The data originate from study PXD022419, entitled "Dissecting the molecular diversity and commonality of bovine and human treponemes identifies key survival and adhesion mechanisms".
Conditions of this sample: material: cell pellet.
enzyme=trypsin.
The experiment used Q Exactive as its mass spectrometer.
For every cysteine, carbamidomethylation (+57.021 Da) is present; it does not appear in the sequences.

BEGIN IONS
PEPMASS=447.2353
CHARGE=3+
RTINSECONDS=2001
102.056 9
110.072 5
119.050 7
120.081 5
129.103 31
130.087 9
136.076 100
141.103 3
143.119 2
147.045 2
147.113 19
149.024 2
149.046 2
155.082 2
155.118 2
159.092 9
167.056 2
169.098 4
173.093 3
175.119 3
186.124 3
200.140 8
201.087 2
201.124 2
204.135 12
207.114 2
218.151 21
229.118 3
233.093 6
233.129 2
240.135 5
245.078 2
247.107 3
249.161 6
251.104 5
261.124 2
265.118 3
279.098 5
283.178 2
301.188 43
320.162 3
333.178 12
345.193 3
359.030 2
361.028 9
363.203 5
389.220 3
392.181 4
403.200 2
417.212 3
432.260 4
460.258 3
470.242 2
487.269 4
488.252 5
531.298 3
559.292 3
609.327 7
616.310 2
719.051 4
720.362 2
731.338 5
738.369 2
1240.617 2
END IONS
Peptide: AKYPAAEYIDAK 0.99
Modified residues: none; Bonds covered: 9 of 11; Protein: Selenium metabolism protein SsnA (HMPREF9195_02063, A0AA87NQC9); Protein positions: 42-53
Fragment assignments: 102.056 is imm. E | 129.103 is y1-H2O | 130.087 is y1-NH3 | 136.076 is imm. Y | 141.103 is int. PA-CO | 147.113 is y1 | 169.098 is int. PA | 173.093 is int. AE-CO | 200.140 is b2 | 201.087 is int. AE | 201.124 is y2-NH3 | 218.151 is y2 | 229.118 is int. ID | 233.129 is int. YP-CO | 240.135 is int. PAA | 261.124 is int. YP | 333.178 is y3 | 345.193 is b3-H2O | 363.203 is b3 | 389.220 is int. KYP | 392.181 is int. YID | 403.200 is int. YPAA | 432.260 is a4 | 460.258 is b4 | 531.298 is b5 | 609.327 is y5 | 720.362 is y6-H2O | 738.369 is y6
Further peaks fit a co-eluting peptide: YDEWPGK (2+, m/z 447.70): 204.135 is y2 | 279.098 is b2 | 301.188 is y3 | 487.269 is y4 | 616.310 is y5 | 731.338 is y6